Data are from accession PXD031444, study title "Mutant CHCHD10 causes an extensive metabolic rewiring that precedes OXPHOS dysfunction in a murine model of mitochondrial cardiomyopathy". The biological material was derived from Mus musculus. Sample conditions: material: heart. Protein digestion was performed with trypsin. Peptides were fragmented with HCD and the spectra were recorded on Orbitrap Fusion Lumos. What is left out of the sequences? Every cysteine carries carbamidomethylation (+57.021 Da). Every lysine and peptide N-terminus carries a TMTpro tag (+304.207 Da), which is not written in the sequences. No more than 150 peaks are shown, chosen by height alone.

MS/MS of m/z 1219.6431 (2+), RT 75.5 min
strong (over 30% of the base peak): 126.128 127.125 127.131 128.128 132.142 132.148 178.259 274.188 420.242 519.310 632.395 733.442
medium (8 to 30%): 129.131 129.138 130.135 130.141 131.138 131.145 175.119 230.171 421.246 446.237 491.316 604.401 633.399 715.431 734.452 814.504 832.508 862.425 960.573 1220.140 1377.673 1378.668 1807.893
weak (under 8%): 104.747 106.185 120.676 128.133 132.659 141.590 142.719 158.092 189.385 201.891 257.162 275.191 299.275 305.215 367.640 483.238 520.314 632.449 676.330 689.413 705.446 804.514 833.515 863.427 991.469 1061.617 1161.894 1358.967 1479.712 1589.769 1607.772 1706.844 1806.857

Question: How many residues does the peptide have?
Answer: Number of residues: 20.

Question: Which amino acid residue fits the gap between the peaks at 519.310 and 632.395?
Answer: Spacing 113.085 -> leucine or isoleucine (L/I), residue mass 113.084.

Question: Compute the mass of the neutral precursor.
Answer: 2437.272 Da, calculated as (m/z − 1.00728) × 2.

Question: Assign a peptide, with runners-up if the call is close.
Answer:
1. DVITVQTPAFAESVTEGDVR, probability 99%

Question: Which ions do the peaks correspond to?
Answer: y1+ = 175.119; y2+ = 274.188; y4+ = 446.237; y6+ = 676.330; y8+ = 862.425; y9+ = 991.469; y13+ = 1377.673; b1+ = 420.242; b2+ = 519.310; b3+ = 632.395; b4+ = 733.442; b5+ = 832.508; b6+ = 960.573; b7+ = 1061.617; y1-NH3+ = 158.092; y2-NH3+ = 257.162; b4-H2O+ = 715.431; b5-H2O+ = 814.504; a2+ = 491.316; a3+ = 604.401; a4+ = 705.446; a5+ = 804.514; whole tag = 305.215; reporter ion = 126.128; reporter ion = 127.125; reporter ion = 127.131; reporter ion = 128.128; reporter ion = 128.133; reporter ion = 129.131; reporter ion = 129.138; reporter ion = 130.135; reporter ion = 130.141; reporter ion = 131.138; reporter ion = 131.145; reporter ion = 132.142; reporter ion = 132.148; y2+ 13C = 275.191; b1+ 13C = 421.246; b2+ 13C = 520.314; b3+ 13C = 633.399; b4+ 13C = 734.452; b5+ 13C = 833.515; y8+ 13C = 863.427; y13+ 13C = 1378.668

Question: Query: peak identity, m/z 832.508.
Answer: The peak at m/z 832.508 is assigned to b5+, which represents the first 5 residues (DVITV), charge 1+.

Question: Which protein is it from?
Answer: Dihydrolipoyllysine-residue succinyltransferase component of 2-oxoglutarate dehydrogenase complex, mitochondrial (Dlst, Q9D2G2), residues 70 to 89.

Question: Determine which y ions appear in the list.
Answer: y1, y2, y4, y6, y8, y9 and y13.

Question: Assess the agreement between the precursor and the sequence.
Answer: Theoretical m/z 1219.6403; mass error +2.3 ppm.